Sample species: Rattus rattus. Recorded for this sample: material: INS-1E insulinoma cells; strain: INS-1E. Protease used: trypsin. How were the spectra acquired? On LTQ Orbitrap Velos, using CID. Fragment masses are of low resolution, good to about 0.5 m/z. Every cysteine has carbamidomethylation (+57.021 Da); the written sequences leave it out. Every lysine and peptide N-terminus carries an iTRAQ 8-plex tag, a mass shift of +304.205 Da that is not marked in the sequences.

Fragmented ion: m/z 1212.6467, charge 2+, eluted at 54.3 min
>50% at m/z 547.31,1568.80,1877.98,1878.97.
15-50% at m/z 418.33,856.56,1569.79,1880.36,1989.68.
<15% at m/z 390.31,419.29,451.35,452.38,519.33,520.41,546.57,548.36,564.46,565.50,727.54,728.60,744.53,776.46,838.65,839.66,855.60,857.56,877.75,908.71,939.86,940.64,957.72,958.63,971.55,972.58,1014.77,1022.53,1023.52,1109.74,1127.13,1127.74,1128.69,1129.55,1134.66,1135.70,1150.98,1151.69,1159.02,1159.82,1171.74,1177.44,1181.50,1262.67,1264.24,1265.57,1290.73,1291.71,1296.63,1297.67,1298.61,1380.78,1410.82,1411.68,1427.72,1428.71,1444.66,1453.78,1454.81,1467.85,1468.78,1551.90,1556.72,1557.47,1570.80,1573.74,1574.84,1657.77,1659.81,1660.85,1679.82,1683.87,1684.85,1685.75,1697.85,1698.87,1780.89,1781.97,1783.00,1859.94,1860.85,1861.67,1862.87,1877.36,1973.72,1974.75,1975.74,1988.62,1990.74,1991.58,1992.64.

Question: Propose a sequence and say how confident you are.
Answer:
1) IEPPDTGLYYDEYLK	0.99

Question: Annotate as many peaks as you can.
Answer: y1 451.35; y2 564.46; y3 727.54; y4 856.56; y5 971.55; y6 1134.66; y7 1297.67; y8 1410.82; y9 1467.85; y10 1568.80; y11 1683.87; y12 1780.89; y13 1877.98; y13++ 939.86; b1 418.33; b2 547.31; b8 1127.74; b9 1290.73; b10 1453.78; b12 1697.85; y13-H2O 1859.94; b8-H2O 1109.74; b12-H2O 1679.82; a1 390.31; a2 519.33; b1 isotope 419.29; y1 isotope 452.38; b2 isotope 548.36; y2 isotope 565.50; y3 isotope 728.60; y4 isotope 857.56; y5 isotope 972.58; b8 isotope 1128.69; y6 isotope 1135.70; b9 isotope 1291.71; y7 isotope 1298.61; y8 isotope 1411.68; b10 isotope 1454.81; y9 isotope 1468.78; y10 isotope 1569.79; y11 isotope 1684.85; y12 isotope 1781.97; y13 isotope 1878.97

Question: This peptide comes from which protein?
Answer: Nucleobindin-2 (Nucb2, Q9JI85, Rattus norvegicus), residues 45 to 59.

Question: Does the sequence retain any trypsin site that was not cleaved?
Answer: Missed cleavages: none.

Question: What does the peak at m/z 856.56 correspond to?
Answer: The ion at m/z 856.56 is y4, corresponding to the last 4 residues (EYLK), charge 1+.